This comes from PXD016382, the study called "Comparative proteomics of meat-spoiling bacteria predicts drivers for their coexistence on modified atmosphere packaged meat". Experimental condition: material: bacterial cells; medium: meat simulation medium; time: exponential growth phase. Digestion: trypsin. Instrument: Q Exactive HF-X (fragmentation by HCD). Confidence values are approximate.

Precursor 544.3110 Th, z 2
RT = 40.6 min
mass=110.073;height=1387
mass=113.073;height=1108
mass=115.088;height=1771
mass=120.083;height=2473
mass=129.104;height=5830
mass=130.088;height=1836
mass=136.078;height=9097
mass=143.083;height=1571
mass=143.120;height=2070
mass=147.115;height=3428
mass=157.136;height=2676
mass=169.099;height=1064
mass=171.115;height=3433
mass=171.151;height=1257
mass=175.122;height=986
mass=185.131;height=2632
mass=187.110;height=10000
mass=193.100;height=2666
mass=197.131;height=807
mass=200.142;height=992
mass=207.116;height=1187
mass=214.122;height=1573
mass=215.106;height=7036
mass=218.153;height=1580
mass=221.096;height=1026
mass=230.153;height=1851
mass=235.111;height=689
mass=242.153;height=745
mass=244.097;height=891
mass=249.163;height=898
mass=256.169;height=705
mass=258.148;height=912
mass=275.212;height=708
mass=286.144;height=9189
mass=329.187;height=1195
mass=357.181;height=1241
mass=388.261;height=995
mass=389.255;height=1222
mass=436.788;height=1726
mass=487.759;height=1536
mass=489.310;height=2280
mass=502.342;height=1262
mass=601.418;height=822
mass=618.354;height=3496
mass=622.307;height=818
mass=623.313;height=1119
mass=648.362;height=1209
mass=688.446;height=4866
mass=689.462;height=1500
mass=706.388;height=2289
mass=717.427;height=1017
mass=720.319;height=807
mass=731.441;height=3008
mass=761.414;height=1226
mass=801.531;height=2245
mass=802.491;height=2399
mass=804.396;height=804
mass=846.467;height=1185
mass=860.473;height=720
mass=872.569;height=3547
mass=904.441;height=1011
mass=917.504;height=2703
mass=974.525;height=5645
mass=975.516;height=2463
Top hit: LGDALETGIAK
ID confidence: confident, 99%
Molecular formula: C47H82N12O17 | Monoisotopic mass: 1086.5921 Da | Intensity explained: 36% | Cleavages seen: 9 of 10 | Neutral mass: 1086.607 Da | Order taken from the database: G8-I9
Peak identities:
mass=110.073;height=1387 = unknown
mass=113.073;height=1108 = unknown
mass=115.088;height=1771 = unknown
mass=120.083;height=2473 = unknown
mass=129.104;height=5830 = y1-H2O
mass=130.088;height=1836 = y1-NH3
mass=136.078;height=9097 = unknown
mass=143.083;height=1571 = unknown
mass=143.120;height=2070 = a2
mass=147.115;height=3428 = y1
mass=157.136;height=2676 = unknown
mass=169.099;height=1064 = unknown
mass=171.115;height=3433 = b2
mass=171.151;height=1257 = unknown
mass=175.122;height=986 = unknown
mass=185.131;height=2632 = unknown
mass=187.110;height=10000 = unknown
mass=193.100;height=2666 = unknown
mass=197.131;height=807 = unknown
mass=200.142;height=992 = y2-H2O
mass=207.116;height=1187 = unknown
mass=214.122;height=1573 = unknown
mass=215.106;height=7036 = unknown
mass=218.153;height=1580 = y2
mass=221.096;height=1026 = unknown
mass=230.153;height=1851 = unknown
mass=235.111;height=689 = unknown
mass=242.153;height=745 = internal GIA
mass=244.097;height=891 = internal GDA
mass=249.163;height=898 = unknown
mass=256.169;height=705 = unknown
mass=258.148;height=912 = a3
mass=275.212;height=708 = unknown
mass=286.144;height=9189 = b3
mass=329.187;height=1195 = a4
mass=357.181;height=1241 = b4
mass=388.261;height=995 = y4
mass=389.255;height=1222 = unknown
mass=436.788;height=1726 = unknown
mass=487.759;height=1536 = unknown
mass=489.310;height=2280 = y5
mass=502.342;height=1262 = unknown
mass=601.418;height=822 = unknown
mass=618.354;height=3496 = y6
mass=622.307;height=818 = unknown
mass=623.313;height=1119 = unknown
mass=648.362;height=1209 = unknown
mass=688.446;height=4866 = unknown
mass=689.462;height=1500 = unknown
mass=706.388;height=2289 = unknown
mass=717.427;height=1017 = unknown
mass=720.319;height=807 = unknown
mass=731.441;height=3008 = y7
mass=761.414;height=1226 = unknown
mass=801.531;height=2245 = unknown
mass=802.491;height=2399 = unknown
mass=804.396;height=804 = unknown
mass=846.467;height=1185 = unknown
mass=860.473;height=720 = unknown
mass=872.569;height=3547 = unknown
mass=904.441;height=1011 = unknown
mass=917.504;height=2703 = y9
mass=974.525;height=5645 = y10
mass=975.516;height=2463 = unknown
Further peaks fit a co-eluting peptide: DVALSVLNKK (2+, m/z 543.84): b2 215.11, y2 275.21, y3 389.26, y4 502.34, y6 688.45, y7 801.53, y8 872.57